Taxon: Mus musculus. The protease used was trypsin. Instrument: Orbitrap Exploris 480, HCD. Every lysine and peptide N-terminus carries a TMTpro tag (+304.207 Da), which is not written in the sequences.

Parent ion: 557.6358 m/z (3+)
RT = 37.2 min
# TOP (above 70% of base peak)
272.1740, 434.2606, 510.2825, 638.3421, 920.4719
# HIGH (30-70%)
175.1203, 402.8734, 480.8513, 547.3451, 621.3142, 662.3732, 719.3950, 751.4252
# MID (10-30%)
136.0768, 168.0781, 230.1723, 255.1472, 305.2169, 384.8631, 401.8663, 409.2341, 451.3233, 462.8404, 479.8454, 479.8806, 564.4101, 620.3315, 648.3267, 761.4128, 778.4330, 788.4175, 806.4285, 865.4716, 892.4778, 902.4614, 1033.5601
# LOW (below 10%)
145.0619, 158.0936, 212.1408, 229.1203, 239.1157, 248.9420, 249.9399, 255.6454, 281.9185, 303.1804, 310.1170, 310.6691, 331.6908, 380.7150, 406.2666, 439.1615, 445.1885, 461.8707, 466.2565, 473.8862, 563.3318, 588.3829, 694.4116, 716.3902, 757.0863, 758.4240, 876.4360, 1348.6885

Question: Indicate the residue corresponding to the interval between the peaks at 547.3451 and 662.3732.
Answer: Delta = 115.0281; match: aspartate (D) (residue mass 115.0269).

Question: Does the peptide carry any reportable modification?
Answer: None to report.

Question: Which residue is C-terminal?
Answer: Arginine [R].

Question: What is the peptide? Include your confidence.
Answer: ELDGSNLQTHPR
Estimated confidence: confident

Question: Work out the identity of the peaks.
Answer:
175.1203	y1
272.1740	y2
409.2341	y3
510.2825	y4
255.6454	y4++
638.3421	y5
751.4252	y6
865.4716	y7
434.2606	b1
547.3451	b2
662.3732	b3
719.3950	b4
806.4285	b5
920.4719	b6
1033.5601	b7
158.0936	y1-NH3
255.1472	y2-NH3
620.3315	y5-H2O
621.3142	y5-NH3
310.6691	y5-H2O++
788.4175	b5-H2O
902.4614	b6-H2O
406.2666	a1
778.4330	a5
892.4778	a6
145.0619	internal-GS
229.1203	internal-LD
239.1157	internal-TH
305.2169	cleaved tag

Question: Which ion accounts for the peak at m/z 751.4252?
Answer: The peak at m/z 751.4252 is y6: the last 6 residues (LQTHPR), charge 1+.

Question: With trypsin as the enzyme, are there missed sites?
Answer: Count: 0.

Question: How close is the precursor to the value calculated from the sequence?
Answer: Referenced to the computed m/z of 557.6309, the error is +8.8 ppm.

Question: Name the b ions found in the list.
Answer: b1, b2, b3, b4, b5, b6 and b7.